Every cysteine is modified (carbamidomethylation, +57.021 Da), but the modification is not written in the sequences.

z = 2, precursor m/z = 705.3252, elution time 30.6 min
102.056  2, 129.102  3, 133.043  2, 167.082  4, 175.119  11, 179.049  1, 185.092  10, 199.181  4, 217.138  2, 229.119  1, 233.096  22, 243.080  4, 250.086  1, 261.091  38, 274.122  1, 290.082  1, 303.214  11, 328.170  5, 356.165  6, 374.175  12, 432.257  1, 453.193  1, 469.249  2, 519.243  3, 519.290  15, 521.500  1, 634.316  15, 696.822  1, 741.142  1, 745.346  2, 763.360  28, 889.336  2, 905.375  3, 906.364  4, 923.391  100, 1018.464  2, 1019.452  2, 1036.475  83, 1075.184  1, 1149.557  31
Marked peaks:
  175.119 y1
  303.214 y2
  432.257 y3
  519.290 y4
  634.316 y5
  763.360 y6
  923.391 y7
  1036.475 y8
  1149.557 y9
  261.091 b2
  374.175 b3
  745.346 y6-H2O
  905.375 y7-H2O
  906.364 y7-NH3
  453.193 y7-H2O(2+)
  1018.464 y8-H2O
  1019.452 y8-NH3
  243.080 b2-H2O
  356.165 b3-H2O
  469.249 b4-H2O
  102.056 a1
  233.096 a2
  274.122 int LC
  290.082 int CE
  133.043 imm C(cam)
Possible peptides:
#1 EMILCEDSEKR (high, 99%)
Modified residues: only the fixed ones | Elemental formula: C56H96N16O22S2 | Calculated monoisotopic mass: 1408.6327 Da | Precursor mass error: +2.3 ppm | Matched intensity: 90% | Observed mass: 1408.636 Da

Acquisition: Recorded for this sample: organism: Treponema phagedenis; material: cell pellet. The proteins had been digested by trypsin. Acquired on Q Exactive.